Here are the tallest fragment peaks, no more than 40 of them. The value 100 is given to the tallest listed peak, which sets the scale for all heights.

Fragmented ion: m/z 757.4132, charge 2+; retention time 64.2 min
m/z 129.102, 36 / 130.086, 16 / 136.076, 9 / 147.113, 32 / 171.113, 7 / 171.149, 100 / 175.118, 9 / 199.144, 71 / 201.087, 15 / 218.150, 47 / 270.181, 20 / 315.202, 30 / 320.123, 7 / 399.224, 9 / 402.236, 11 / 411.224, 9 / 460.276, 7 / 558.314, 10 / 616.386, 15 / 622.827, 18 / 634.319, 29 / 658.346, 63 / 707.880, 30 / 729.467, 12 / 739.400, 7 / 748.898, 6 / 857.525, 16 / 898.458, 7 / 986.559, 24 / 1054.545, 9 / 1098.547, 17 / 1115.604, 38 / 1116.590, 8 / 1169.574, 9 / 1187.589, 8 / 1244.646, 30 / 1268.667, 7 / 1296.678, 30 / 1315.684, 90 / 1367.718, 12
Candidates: {"VVAEEEQLRLEAK": "almost certain, 99%"}
Chemical formula: C65H112N18O23; Precursor error: -1.9 ppm; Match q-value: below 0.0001; Observed mass: 1512.812 Da; Residues whose order the peaks leave open: L10-E11
Assigned peaks:
- 147.113: y1
- 218.150: y2
- 460.276: y4
- 729.467: y6
- 857.525: y7
- 986.559: y8
- 1115.604: y9
- 1244.646: y10
- 622.827: y10 2+
- 1315.684: y11
- 658.346: y11 2+
- 707.880: y12 2+
- 199.144: b2
- 270.181: b3
- 399.224: b4
- 898.458: b8
- 1054.545: b9
- 1296.678: b11
- 1367.718: b12
- 129.102: y1-H2O
- 130.086: y1-NH3
- 171.149: a2
- 748.898: precursor-NH3 2+
- 171.113: internal-VA
- 201.087: internal-AE

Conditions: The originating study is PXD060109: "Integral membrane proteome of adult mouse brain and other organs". The sample is from Mus musculus. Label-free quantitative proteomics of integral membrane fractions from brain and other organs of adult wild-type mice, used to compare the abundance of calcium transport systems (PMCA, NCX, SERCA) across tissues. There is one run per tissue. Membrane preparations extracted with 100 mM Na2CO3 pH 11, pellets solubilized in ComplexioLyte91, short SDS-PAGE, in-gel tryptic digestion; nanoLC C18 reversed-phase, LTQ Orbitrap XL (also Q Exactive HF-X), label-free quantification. Sample details: genotype: wild type; material: skeletal muscle; extract: integral membrane fraction (carbonate-extracted); time: adult. Proteins were subjected to digestion with trypsin.